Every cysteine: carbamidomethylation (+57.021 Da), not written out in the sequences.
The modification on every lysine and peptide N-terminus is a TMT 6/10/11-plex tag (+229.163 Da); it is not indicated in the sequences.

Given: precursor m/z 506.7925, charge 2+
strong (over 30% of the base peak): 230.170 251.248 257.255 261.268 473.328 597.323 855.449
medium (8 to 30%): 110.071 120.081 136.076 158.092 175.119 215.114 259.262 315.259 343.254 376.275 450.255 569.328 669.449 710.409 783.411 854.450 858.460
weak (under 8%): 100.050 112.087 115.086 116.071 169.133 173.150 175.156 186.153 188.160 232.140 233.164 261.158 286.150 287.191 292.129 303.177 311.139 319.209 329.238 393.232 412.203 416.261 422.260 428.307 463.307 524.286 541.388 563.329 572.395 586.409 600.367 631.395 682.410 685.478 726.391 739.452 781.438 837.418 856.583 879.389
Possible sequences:
  GYFLAGR	99%
Chemical formula: C45[13C]4H74N11[15N]O11
Monoisotopic mass: 1011.5705 Da
Explained intensity: 33%
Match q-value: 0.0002
Order not shown by the fragments: none
Assignments:
| m/z | ion |
|---|---|
| 230.170 | tag ion |
| 597.323 | b3 |
| 450.255 | b2 |
| 175.119 | y1 |
| 710.409 | b4 |
| 158.092 | y1-17 |
| 569.328 | a3 |
| 120.081 | Imm-F |
| 136.076 | Imm-Y |
| 215.114 | y2-17 |
| 422.260 | a2 |
| 286.150 | y3-17 |
| 781.438 | b5 |
| 563.329 | y5 |
| 682.410 | a4 |
| 112.087 | Imm-R-17 |
| 303.177 | y3 |
| 416.261 | y4 |
| 287.191 | b1 |
| 232.140 | y2 |
| 726.391 | y6 |

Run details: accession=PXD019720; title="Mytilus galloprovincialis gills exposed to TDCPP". Sample: Mytilus galloprovincialis. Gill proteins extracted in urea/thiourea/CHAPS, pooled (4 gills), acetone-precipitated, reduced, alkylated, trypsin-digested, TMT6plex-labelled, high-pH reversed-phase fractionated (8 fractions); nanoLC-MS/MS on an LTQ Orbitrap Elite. Conditions of this sample: run type: fraction series; material: gills; mixed conditions: control, solvent control (acetone) and TDCPP 10 µg/L at 7 and 28 days; extract: high pH reversed-phase peptide fraction; fraction: fraction 7. Cleaved with trypsin. Measured on LTQ Orbitrap Elite.